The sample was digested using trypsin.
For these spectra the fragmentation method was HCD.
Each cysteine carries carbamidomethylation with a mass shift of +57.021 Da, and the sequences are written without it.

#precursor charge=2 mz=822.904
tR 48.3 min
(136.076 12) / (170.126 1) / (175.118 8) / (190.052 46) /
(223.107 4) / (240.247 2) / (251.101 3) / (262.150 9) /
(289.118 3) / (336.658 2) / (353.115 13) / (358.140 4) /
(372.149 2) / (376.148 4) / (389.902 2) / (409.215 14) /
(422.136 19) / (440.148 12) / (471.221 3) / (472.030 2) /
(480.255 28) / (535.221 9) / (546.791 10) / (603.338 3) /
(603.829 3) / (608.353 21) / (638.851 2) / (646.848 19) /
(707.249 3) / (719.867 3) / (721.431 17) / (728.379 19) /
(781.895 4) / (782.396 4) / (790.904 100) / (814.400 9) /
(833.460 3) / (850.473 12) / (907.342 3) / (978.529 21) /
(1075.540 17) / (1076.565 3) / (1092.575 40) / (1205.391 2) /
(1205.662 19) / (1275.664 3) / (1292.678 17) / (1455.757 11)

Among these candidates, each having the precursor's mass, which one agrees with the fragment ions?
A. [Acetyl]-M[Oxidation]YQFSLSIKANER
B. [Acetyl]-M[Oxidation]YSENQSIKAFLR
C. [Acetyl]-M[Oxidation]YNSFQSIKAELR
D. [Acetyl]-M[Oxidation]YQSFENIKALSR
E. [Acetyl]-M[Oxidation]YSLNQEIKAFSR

Best fit: E
For the b and y ions, the match counts are 7 for A, 10 for B, 7 for C, 8 for D and 19 for E.

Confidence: 99%
Annotated peaks: [(136.076, "immonium Y"), (175.118, "y1"), (190.052, "b1"), (223.107, "int(YS-CO)"), (251.101, "int(YS)"), (262.150, "y2"), (289.118, "b2-CH4SO"), (353.115, "b2"), (372.149, "int(NQE)"), (376.148, "b3-CH4SO"), (409.215, "y3"), (422.136, "b3-H2O"), (440.148, "b3"), (480.255, "y4"), (535.221, "b4-H2O"), (546.791, "y9++"), (603.338, "y10++"), (608.353, "y5"), (646.848, "y11++"), (719.867, "y12-NH3++"), (721.431, "y6"), (728.379, "y12++"), (790.904, "precursor-CH4SO++"), (850.473, "y7"), (907.342, "b7-NH3"), (978.529, "y8"), (1075.540, "y9-NH3"), (1092.575, "y9"), (1205.662, "y10"), (1275.664, "y11-NH3"), (1292.678, "y11"), (1455.757, "y12")]